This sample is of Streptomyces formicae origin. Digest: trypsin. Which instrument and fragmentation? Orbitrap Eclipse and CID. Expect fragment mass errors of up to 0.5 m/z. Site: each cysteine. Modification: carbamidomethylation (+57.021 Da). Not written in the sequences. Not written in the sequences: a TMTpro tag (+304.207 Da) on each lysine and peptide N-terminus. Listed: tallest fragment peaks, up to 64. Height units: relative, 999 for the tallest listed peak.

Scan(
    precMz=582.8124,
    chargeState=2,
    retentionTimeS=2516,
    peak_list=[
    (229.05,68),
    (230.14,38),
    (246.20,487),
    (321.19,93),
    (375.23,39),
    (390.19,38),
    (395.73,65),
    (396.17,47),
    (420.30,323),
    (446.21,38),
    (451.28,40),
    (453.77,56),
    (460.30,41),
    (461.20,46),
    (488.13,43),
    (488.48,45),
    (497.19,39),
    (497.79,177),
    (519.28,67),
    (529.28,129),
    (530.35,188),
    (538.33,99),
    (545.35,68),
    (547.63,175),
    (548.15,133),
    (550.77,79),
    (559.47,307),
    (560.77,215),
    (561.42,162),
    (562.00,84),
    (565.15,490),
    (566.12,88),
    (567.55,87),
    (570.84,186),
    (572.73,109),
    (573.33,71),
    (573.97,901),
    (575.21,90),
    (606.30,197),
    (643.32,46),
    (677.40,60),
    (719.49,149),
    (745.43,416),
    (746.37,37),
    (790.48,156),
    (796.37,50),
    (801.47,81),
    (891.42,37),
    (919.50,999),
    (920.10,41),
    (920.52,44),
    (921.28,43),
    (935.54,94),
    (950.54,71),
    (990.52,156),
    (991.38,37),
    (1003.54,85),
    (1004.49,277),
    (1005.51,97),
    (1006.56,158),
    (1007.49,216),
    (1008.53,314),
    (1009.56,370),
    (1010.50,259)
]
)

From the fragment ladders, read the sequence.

The uncharged mass of the precursor at m/z 582.8124 (2+) is 1163.610 Da.

From the C-terminus, the y series, with water plus one proton (19.018) as its origin:
y2 246.20: +227.18 = a gap consistent with A + R, or L/I + N, or Q + V
y3 375.23: +129.03 = E
y4 446.21: +70.98 = A
y5 559.47: +113.26 = L/I
y? 745.43: +185.96 = a gap consistent with W, or A + D, or E + G, or S + V
From the last y ion to the whole peptide (MH+): 419.19 = D with the terminal +304.21

b ions, from the N-terminus, starting at a proton (1.007):
b1 420.30: +419.29 = D with the terminal +304.21
b? 606.30: +186.00 = a gap consistent with W, or A + D, or E + G, or S + V
b? 719.49: +113.19 = L/I
b? 790.48: +70.99 = A
b? 919.50: +129.02 = E
b? 990.52: +71.02 = A
MH+ less water exceeds the last b ion by 156.09, corresponding to R

From these steps alone: D[186.00 Da]LAEAR. L stands for leucine or isoleucine, which have the same mass.

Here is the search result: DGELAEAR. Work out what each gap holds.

Gap 186.00 -> GE (186.064)
The peptide's calculated mass is 1163.611 Da.

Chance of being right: 0.99
Explained peaks: 246.20 -> y_2 +AR, 375.23 -> y_3 +E, 446.21 -> y_4 +A, 559.47 -> y_5 +L, 745.43 -> y_7 +GE, 420.30 -> b_1 +D, 606.30 -> b_3 +GE, 719.49 -> b_4 +L, 790.48 -> b_5 +A, 919.50 -> b_6 +E, 990.52 -> b_7 +A, 573.97 -> precursor-H2O++, 746.37 -> y_7 isotope, 991.38 -> b_7 isotope